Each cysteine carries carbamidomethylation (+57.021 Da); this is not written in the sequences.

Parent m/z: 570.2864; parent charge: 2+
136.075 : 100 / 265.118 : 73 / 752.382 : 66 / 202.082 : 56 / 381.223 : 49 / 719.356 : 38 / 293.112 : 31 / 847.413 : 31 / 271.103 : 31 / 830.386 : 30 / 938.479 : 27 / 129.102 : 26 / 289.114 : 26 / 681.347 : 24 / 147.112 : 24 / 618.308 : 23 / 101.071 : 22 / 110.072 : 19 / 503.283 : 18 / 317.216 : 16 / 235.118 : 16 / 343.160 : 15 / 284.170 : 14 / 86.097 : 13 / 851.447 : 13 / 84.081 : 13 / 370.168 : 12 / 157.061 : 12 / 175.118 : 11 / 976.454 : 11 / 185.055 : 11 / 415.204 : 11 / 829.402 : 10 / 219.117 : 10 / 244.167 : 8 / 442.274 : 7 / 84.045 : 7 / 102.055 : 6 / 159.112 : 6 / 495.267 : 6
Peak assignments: y1 at 147.112, y2 at 284.170, y3 at 381.223, y4 at 495.267, y5 at 681.347, y6 at 752.382, y7 at 851.447, y8 at 938.479, b2 at 202.082, b3 at 289.114, y1-H2O at 129.102, b2-NH3 at 185.055, b3-H2O at 271.103, b4-H2O at 370.168, int PH at 235.118, Imm-K-NH3 at 84.081, Imm-H at 110.072
Top hit: SNSVAWNPHK
Estimated confidence: probable, 90%
Matched intensity: 46%
Protein: Glutamate decarboxylase (A0A7M7G2G6)
Residues: 332-341
Measured neutral mass: 1138.558 Da

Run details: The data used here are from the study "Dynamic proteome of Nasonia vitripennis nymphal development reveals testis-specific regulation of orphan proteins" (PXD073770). Organism of origin: Nasonia vitripennis. Proteolysis was carried out with trypsin. Recorded on Q Exactive HF.